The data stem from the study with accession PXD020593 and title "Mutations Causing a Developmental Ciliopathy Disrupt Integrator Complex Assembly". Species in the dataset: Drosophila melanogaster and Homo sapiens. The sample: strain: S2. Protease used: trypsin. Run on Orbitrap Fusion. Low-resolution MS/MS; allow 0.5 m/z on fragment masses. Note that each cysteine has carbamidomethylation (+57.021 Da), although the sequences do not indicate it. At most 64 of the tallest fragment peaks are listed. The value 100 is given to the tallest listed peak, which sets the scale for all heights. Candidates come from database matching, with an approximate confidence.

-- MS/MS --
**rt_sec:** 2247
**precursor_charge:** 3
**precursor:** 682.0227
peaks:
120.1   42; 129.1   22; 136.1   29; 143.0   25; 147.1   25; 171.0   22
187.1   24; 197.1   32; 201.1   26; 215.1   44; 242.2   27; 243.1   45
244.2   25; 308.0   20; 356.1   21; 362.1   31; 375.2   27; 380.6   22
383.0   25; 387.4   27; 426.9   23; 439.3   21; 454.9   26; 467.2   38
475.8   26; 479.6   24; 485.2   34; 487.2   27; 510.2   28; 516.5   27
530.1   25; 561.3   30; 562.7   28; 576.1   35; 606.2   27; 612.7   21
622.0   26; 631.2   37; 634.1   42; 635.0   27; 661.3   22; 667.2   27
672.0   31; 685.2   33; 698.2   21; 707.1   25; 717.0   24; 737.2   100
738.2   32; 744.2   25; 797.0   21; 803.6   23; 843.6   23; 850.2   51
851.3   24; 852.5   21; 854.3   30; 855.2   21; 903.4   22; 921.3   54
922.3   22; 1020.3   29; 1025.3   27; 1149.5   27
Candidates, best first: {"EIIELSPIEVAIDEMQSK": "near certain, 99%"}
Elemental formula: C89H150N20O32S | Monoisotopic mass: 2043.0446 Da | Matched intensity: 37% | Bond coverage: 12 of 17 | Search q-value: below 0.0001 | From protein: Zizimin, isoform K (Ziz, M9PCG3) | Protein positions: 2113-2130 | Species: Drosophila melanogaster | Precursor neutral mass: 2043.046 Da
Peak labels: 147.1 y1 | 215.1 a2 | 243.1 b2 | 356.1 b3 | 362.1 y3 | 467.2 b4-H2O | 485.2 b4 | 562.7 b10(2+) | 622.0 y5 | 667.2 b6-H2O | 685.2 b6 | 737.2 y6 | 738.2 y6 iso1 | 850.2 y7 | 851.3 y7 iso1 | 921.3 y8 | 922.3 y8 iso1 | 1020.3 y9 | 1149.5 y10